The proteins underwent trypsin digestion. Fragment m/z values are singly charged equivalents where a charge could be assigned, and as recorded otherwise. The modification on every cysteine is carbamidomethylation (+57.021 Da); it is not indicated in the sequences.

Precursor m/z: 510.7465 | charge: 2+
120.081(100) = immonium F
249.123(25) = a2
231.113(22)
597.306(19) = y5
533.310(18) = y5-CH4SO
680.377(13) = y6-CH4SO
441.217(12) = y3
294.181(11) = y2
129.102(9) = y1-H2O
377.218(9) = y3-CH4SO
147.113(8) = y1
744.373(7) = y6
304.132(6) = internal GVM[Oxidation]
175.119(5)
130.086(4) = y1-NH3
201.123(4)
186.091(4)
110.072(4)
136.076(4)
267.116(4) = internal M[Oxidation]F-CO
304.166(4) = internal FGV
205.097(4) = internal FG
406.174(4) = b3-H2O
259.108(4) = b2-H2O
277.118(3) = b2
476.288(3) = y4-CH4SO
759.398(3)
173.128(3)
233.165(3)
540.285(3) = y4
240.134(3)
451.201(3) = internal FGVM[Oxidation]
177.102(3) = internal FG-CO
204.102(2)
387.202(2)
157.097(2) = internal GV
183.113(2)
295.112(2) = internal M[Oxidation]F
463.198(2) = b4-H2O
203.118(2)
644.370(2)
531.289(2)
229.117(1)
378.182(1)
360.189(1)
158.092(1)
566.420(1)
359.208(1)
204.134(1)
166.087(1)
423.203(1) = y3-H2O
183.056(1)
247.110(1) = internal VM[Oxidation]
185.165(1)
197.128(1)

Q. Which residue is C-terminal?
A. K, lysine.

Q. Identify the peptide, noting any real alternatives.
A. EFFGVM[Oxidation]FK - near certain

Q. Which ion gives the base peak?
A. m/z 120.081 is immonium F: the immonium ion of phenylalanine.

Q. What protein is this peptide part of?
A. Probable RNA 3'-terminal phosphate cyclase-like protein (LOC126912491, A0A9R0F5C0, Spodoptera frugiperda), residues 335 to 342 (not unique: other genes encoding it, 2).

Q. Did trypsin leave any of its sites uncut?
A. No missed sites.